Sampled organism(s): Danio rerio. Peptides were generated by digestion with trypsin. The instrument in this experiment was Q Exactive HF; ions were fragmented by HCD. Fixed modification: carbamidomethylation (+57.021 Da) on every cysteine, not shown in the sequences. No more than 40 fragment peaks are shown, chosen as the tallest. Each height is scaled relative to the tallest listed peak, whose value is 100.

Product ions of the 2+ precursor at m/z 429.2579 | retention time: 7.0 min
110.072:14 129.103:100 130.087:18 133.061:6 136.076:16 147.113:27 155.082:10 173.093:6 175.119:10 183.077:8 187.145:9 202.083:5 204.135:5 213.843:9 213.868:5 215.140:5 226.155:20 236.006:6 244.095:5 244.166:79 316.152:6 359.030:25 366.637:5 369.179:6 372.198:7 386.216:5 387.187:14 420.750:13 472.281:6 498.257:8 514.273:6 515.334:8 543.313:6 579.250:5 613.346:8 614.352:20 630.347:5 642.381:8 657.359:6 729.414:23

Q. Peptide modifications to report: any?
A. The answer is no.

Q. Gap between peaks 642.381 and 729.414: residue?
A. Peak-to-peak difference 87.033; matches serine (S), residue mass 87.032.

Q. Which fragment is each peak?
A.
m/z 129.103: y1-H2O
m/z 130.087: y1-NH3
m/z 147.113: y1
m/z 226.155: y2-H2O
m/z 244.166: y2
m/z 316.152: internal-SVE
m/z 387.187: internal-SVEA
m/z 420.750: precursor-NH3 2+
m/z 498.257: b5-NH3
m/z 543.313: y5
m/z 614.352: b6
m/z 642.381: y6
m/z 729.414: y7

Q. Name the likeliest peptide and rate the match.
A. KSVEAVPK
Probability correct: 0.98

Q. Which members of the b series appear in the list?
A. b6.

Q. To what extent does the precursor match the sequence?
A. From the calculated m/z, 429.2582, an error of -0.7 ppm follows.

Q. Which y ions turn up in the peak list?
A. y1, y2, y5, y6 and y7.